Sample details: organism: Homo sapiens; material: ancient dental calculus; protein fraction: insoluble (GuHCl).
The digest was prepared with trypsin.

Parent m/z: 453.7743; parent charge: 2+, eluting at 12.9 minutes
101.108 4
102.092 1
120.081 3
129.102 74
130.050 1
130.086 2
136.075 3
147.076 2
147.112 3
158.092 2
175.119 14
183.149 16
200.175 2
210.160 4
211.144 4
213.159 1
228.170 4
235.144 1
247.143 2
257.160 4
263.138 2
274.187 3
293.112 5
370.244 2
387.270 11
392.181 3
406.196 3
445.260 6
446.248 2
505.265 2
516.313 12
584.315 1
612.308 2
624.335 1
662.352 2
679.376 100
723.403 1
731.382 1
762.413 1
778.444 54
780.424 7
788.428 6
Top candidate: KVYEIVR (confidence 99%)
Mods: none
Formula: C42H71N11O11
Mass error: +0.7 ppm
Matched intensity: 66%
Cleavages seen: 6 of 6
Order taken from the database: none
Annotated peaks:
- 101.108: a1
- 136.075: Imm-Y
- 158.092: y1-NH3
- 175.119: y1
- 200.175: a2
- 210.160: b2-H2O
- 211.144: b2-NH3
- 213.159: int IV
- 228.170: b2
- 235.144: int VY-CO
- 257.160: y2-NH3
- 263.138: int VY
- 274.187: y2
- 293.112: int YE
- 370.244: y3-NH3
- 387.270: y3
- 392.181: int VYE
- 406.196: int YEI
- 445.260: parent-NH3^2+
- 505.265: int VYEI
- 516.313: y4
- 662.352: y5-NH3
- 679.376: y5
- 778.444: y6